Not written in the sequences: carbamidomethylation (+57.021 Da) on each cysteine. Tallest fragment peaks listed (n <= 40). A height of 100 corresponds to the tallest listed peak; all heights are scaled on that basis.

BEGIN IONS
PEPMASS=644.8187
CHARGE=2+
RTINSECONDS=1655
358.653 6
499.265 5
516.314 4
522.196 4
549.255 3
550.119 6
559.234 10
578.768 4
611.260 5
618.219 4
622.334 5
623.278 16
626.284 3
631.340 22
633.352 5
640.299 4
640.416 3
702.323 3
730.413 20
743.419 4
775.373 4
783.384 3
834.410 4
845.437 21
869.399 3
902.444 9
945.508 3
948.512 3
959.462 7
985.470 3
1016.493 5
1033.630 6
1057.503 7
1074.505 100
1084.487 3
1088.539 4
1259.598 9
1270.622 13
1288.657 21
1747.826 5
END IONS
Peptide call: TIDNDVDLLDR (confident)
Molecular formula: C53H89N15O22 | Bond coverage: 5 of 10 | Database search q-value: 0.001 | Order not fixed by the main ion series: T1-I2, D3-N4, L8-R11
Fragment assignments: y4 at 516.314, b5 at 559.234, y5 at 631.340, b6-H2O at 640.299, y6 at 730.413, y7 at 845.437, b8-NH3 at 869.399, y9 at 1074.505

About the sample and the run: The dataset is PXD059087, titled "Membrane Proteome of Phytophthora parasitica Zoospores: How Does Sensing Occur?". The material is from Phytophthora nicotianae. Sample conditions: material: zoospore cell body membrane fraction; time: zoospore stage; medium: V8 liquid medium, then 2% water agar for 7 days, zoospores released in water; extract: membrane-enriched (Mem-PER), SDS-PAGE gel band in-gel tryptic digest. The proteins were cleaved with trypsin. Instrument | timsTOF Pro.